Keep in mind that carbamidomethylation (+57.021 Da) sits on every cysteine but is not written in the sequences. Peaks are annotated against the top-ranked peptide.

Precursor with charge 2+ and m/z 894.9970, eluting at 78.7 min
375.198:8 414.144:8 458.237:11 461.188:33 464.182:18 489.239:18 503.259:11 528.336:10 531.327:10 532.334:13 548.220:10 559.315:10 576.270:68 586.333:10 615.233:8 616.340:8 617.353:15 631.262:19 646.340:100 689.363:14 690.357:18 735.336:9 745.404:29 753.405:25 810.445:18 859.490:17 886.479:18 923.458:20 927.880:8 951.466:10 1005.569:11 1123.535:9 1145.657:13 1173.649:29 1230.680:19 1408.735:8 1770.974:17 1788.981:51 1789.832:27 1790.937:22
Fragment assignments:
| m/z | ion |
|---|---|
| 646.340 | y6+ |
| 745.404 | y7+ |
| 1005.569 | y9+ |
| 1173.649 | y11+ |
| 1230.680 | y12+ |
| 753.405 | y15++ |
| 559.315 | b6+ |
| 616.340 | b7+ |
| 531.327 | a6+ |
| 886.479 | prec-NH3++ |
| 1788.981 | prec+ |
Rank 1: GIIFGAGPAFLVPTATEK (fairly confident)
Theoretical neutral mass: 1787.9822 Da
Matched intensity: 40%
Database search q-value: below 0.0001
From protein: Transporter (SAMN05444388_101797, A0A1M5HC84)

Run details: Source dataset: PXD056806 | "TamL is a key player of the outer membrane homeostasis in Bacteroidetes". Sample species: Flavobacterium johnsoniae. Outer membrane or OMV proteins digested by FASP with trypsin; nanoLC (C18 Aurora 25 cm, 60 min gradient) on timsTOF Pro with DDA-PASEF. The sample: medium: CYE medium. The protease used was trypsin. Source instrument: timsTOF Pro.